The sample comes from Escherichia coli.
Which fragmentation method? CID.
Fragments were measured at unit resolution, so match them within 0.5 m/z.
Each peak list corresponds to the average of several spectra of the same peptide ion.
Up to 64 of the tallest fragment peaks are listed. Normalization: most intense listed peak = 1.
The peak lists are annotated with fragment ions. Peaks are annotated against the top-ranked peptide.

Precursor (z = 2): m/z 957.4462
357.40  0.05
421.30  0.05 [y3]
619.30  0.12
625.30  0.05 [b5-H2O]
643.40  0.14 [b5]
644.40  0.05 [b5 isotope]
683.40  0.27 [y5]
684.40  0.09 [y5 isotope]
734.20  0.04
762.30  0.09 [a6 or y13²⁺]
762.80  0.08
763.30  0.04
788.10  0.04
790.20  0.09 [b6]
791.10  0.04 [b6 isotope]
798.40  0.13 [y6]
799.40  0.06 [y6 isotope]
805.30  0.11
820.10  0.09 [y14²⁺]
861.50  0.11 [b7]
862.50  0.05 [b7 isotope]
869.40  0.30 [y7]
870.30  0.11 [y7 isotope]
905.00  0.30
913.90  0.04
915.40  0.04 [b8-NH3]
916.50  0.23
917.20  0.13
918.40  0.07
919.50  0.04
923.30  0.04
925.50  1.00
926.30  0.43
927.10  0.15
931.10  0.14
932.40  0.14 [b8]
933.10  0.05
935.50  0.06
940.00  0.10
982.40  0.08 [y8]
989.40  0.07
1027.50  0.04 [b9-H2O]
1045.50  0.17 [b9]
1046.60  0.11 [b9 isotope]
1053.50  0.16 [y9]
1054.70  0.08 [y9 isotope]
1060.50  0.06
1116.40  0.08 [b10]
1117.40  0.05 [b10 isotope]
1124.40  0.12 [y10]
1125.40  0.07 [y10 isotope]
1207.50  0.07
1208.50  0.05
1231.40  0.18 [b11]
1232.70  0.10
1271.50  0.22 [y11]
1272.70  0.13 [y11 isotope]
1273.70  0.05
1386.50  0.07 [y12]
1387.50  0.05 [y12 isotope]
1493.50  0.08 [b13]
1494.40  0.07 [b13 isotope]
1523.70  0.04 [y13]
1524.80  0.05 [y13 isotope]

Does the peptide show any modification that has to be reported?
Yes. What should be reported: oxidation on M14.

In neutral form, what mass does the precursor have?
1912.878 Da = 2 × (m/z − 1.00728).

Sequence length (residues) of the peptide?
It has 16 residues.

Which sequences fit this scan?
FKDHDFAAIADFDM[Oxidation]VR
Estimated probability: 99%

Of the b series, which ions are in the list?
b5, b6, b7, b8, b9, b10, b11 and b13.

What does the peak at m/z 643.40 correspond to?
At m/z 643.40 the ion is b5, which denotes the first 5 residues (FKDHD), charge 1+.

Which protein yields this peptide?
Purine nucleoside phosphorylase DeoD-type (deoD, P0ABP8), residues 121 to 136.

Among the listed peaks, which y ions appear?
y3, y5, y6, y7, y8, y9, y10, y11, y12, y13 and y14.